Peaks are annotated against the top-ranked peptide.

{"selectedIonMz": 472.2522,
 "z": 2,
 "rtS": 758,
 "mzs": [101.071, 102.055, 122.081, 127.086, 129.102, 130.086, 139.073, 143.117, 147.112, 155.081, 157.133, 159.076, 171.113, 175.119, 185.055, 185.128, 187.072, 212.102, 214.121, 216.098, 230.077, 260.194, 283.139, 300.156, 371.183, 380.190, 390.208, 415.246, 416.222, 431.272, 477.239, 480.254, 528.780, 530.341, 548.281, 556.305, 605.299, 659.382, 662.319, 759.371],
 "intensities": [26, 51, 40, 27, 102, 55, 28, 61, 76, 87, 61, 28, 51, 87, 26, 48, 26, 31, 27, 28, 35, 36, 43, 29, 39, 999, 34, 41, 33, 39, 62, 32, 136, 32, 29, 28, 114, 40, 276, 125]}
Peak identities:
380.19,y(9)^2
662.32,y(8)
759.37,y(9)
605.30,y(7)
175.12,y(1)
155.08,int PG
477.24,y(5)
157.13,a(2)
185.13,b(2)
283.14,int APGG
371.18,y(9)-18^2
390.21,y(4)
212.10,int PGG
548.28,y(6)
159.08,int AS
216.10,int GAS
127.09,int PG-28
First choice: IAPGGASGASR
Certainty: 99%
Chemical formula: C38H66N14O14
Monoisotopic mass: 942.4883 Da
Precursor mass error: +1.6 ppm
Backbone bonds with an ion: 7 of 10
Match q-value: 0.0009
Measured neutral mass: 942.490 Da
Order taken from the database: I1-A2, G8-S10

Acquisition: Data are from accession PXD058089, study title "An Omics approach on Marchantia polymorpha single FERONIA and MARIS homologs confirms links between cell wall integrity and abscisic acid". Species sampled: Marchantia polymorpha. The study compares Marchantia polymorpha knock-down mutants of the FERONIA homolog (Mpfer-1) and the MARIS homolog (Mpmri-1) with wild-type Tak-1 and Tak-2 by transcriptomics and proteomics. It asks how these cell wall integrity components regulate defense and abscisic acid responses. Sample conditions: run type: fraction series; material: thallus with rhizoids; pooled conditions: Tak-1, Tak-2, Mpfer-1, Mpmri-1; extract: strong cation exchange fractionation; fraction: SCX fraction 6. For digestion, trypsin was used. For these measurements the instrument was Q Exactive Plus and fragmentation was done by HCD.